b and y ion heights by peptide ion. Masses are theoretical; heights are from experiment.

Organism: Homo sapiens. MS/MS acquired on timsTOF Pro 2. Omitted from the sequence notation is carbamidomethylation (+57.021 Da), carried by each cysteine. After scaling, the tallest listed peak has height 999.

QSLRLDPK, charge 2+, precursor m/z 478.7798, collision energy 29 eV
	244.166,117 = y2
	329.182,40 = b3
	485.283,101 = b4
	598.367,22 = b5
	628.378,71 = y5
	713.394,999 = b6
	741.462,106 = y6
	810.447,21 = b7
	828.494,40 = y7

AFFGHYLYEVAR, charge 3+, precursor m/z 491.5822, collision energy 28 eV
	319.169,279 = y5++
	345.224,368 = y3
	457.243,204 = y7++
	474.267,513 = y4
	525.772,302 = y8++
	554.283,381 = y9++
	560.262,148 = b5
	627.817,322 = y10++
	637.330,605 = y5
	701.351,365 = y11++
	723.325,118 = b6
	750.414,999 = y6
	836.409,181 = b7
	913.478,647 = y7
	1050.537,99 = y8
	1107.558,227 = y9

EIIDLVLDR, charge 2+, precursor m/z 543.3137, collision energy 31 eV
	290.146,164 = y2
	356.218,155 = b3
	403.230,233 = y3
	471.245,128 = b4
	502.298,793 = y4
	584.329,188 = b5
	615.382,969 = y5
	730.409,769 = y6
	843.493,999 = y7
	956.578,161 = y8